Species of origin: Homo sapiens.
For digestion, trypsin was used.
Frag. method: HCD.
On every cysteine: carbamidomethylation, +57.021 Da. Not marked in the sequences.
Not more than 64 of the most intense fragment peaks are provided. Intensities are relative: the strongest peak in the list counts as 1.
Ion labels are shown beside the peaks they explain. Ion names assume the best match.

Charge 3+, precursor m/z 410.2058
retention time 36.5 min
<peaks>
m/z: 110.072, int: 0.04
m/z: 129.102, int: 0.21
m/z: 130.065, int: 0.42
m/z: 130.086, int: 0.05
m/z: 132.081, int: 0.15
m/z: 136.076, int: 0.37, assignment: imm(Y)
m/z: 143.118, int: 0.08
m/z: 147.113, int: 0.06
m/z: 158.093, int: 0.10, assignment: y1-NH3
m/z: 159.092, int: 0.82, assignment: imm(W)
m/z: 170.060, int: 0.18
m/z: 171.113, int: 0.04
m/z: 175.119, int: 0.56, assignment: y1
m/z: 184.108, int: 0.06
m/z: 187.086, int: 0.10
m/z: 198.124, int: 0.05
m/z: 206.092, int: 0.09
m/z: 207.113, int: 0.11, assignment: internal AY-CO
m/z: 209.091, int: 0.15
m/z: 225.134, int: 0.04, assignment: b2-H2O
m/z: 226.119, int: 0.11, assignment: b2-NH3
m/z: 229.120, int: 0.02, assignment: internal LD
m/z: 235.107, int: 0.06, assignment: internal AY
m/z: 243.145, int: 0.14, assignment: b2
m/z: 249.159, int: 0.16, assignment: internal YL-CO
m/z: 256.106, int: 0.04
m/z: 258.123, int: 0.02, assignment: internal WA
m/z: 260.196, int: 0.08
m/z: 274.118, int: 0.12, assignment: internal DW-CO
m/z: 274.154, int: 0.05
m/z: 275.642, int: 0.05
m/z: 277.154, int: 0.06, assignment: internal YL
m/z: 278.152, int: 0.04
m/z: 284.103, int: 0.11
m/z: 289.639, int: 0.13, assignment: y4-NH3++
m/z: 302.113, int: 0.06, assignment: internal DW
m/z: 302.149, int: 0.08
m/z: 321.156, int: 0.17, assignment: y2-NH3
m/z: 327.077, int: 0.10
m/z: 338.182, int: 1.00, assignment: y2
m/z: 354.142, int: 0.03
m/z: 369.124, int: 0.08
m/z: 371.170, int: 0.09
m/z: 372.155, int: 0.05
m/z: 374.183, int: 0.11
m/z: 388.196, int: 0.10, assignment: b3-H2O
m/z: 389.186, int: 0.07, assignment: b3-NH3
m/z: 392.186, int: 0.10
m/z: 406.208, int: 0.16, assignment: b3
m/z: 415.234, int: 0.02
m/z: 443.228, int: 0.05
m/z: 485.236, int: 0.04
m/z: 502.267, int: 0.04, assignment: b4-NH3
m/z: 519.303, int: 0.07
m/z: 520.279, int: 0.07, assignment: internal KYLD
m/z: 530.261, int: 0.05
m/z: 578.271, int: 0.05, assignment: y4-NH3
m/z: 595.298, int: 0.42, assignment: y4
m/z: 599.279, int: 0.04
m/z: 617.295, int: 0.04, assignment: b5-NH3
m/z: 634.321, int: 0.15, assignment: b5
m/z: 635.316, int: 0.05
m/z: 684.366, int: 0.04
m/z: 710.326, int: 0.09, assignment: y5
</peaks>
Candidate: NKYLDWAYR (secure)
Modifications: none
Chemical formula: C58H81N15O15
Calculated mass: 1227.6037 Da
Intensity explained: 63%
Bond coverage: 6 of 8
From protein: U3 small nucleolar RNA-associated protein 6 homolog (UTP6, Q9NYH9)
Protein positions: 478-486
Organism: Homo sapiens
Residues the ladder does not order: N1-K2, W6-A7